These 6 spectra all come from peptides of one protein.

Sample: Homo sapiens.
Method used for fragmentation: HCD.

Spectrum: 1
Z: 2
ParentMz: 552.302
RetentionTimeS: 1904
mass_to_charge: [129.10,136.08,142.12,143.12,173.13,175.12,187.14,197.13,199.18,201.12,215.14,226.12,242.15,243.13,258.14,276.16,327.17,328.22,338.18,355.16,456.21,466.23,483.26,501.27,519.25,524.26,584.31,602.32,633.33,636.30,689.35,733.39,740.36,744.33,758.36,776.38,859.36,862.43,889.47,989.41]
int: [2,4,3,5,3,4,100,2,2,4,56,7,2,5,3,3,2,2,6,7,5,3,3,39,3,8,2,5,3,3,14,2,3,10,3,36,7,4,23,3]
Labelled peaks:
ion	m/z
y2 +EK	276.16
y4 +PQ	501.27
y5 +T	602.32
y6 +S	689.35
y7 +S	776.38
y8 +I	889.47
b2 +TL	215.14
b3 +I	328.22
y1-H2O	129.10
y2-H2O	258.14
y4-H2O	483.26
y5-H2O	584.31
b2-H2O	197.13
a2	187.14
IS-CO internal	173.13
IS internal	201.12
PQ internal	226.12
TPQ internal	327.17
PQE internal	355.16
TPQE internal	456.21
Possible sequences: {"TLISSTPQEK": 0.99}

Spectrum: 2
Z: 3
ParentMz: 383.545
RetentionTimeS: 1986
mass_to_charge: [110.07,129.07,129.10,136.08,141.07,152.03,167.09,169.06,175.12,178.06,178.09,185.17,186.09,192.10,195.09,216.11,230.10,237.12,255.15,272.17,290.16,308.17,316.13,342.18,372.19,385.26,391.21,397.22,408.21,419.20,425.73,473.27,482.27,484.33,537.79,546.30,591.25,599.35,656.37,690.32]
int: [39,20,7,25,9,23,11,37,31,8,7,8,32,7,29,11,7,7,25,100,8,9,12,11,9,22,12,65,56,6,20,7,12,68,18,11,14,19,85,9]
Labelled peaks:
ion	m/z
y1 +R	175.12
y2 +P	272.17
y3 +L	385.26
y4 +V	484.33
y5 +D	599.35
y6 +G	656.37
y7++ +H	397.22
y8++ +G	425.73
y9++ +L	482.27
y10++ +Q	546.30
b2 +GQ	186.09
y2-NH3	255.15
y9-H2O++	473.27
y10-NH3++	537.79
b2-NH3	169.06
GH-CO internal	167.09
GH internal	195.09
LGH internal	308.17
imm H	110.07
Possible sequences: {"GQLGHGDVLPR": 0.99}

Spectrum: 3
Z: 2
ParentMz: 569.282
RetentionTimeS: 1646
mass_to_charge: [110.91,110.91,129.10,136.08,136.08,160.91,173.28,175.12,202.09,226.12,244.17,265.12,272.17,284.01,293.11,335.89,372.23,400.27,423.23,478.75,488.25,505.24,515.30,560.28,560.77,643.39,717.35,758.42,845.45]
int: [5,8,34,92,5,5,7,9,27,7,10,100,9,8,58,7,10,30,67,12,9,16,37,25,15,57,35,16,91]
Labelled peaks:
ion	m/z
y2 +PK	244.17
y3 +R	400.27
y4 +D	515.30
y5 +K	643.39
y6 +D	758.42
y7 +S	845.45
y7++	423.23
b2 +YE	293.11
y1-H2O	129.10
y8-H2O++	478.75
a2	265.12
precursor-H2O++	560.28
precursor-NH3++	560.77
imm Y	136.08
Possible sequences: {"YESDKDRPK": 0.99}

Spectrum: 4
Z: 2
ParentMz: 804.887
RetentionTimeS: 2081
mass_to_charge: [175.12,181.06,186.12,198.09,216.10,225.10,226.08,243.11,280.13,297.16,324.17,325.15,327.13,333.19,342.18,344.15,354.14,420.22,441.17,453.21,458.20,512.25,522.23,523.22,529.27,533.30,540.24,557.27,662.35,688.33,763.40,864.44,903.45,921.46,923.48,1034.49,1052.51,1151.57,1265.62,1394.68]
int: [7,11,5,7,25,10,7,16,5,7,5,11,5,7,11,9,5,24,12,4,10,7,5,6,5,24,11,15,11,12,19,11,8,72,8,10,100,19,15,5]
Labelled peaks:
ion	m/z
y1 +R	175.12
y3 +SA	333.19
y4 +S	420.22
y5 +I	533.30
y6 +E	662.35
y7 +T	763.40
y8 +T	864.44
y9 +G	921.46
y10 +M	1052.51
y11 +V	1151.57
y12 +N	1265.62
b2 +SQ	216.10
b3 +Q	344.15
b4 +N	458.20
b5 +V	557.27
y9-H2O	903.45
y10-H2O	1034.49
y13-H2O++	688.33
b2-H2O	198.09
b3-NH3	327.13
b4-NH3	441.17
b5-NH3	540.24
a5	529.27
QN internal	243.11
QNV internal	342.18
Possible sequences: {"SQQNVMGTTEISSAR": 0.99}

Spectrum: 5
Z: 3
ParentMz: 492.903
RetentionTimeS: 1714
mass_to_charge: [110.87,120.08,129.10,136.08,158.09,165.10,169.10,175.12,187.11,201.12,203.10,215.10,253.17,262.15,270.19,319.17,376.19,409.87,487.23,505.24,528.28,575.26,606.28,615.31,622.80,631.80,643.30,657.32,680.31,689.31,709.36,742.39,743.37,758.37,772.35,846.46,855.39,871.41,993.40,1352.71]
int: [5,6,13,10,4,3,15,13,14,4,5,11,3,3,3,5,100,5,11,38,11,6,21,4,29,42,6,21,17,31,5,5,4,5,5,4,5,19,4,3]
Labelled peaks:
ion	m/z
y1 +R	175.12
y2 +S	262.15
y3 +G	319.17
y4 +G	376.19
y5 +E	505.24
y6 +T	606.28
y10++	575.26
y11++ +I	631.80
y12++ +D	689.31
b2 +VD	215.10
b7	871.41
y1-NH3	158.09
y11-H2O++	622.80
y12-H2O++	680.31
a2	187.11
precursor-NH3+++	487.23
IR internal	270.19
IREE internal	528.28
Possible sequences: {"VDIREEETEGGSR": 0.99}

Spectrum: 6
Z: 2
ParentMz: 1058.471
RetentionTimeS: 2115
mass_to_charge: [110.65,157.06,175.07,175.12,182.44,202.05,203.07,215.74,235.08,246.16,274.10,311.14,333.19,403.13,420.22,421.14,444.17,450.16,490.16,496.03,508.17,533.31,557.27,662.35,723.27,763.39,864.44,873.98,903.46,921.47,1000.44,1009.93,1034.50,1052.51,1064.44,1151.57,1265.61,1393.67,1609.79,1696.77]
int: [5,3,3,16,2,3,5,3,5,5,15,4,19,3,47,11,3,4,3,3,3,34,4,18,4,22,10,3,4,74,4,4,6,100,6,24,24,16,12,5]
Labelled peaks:
ion	m/z
y1 +R	175.12
y2 +A	246.16
y3 +S	333.19
y4 +S	420.22
y5 +I	533.31
y6 +E	662.35
y7 +T	763.39
y8 +T	864.44
y9 +G	921.47
y10 +M	1052.51
y11 +V	1151.57
y12 +N	1265.61
y13 +Q	1393.67
b2 +SD	203.07
b3 +A	274.10
b4 +M[Oxidation]	421.14
b5 +S	508.17
b7 +SQ	723.27
b10 +QNV	1064.44
y9-H2O	903.46
y10-H2O	1034.50
b4-H2O	403.13
b5-CH4SO	444.17
b5-H2O	490.16
b10-CH4SO	1000.44
a2	175.07
M[Oxidation]S internal	235.08
M[Oxidation]SSQ internal	450.16
Possible sequences: {"SDAM[Oxidation]SSQQNVMGTTEISSAR": 0.99}

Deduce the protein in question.
Alsin (ALS2, Q96Q42).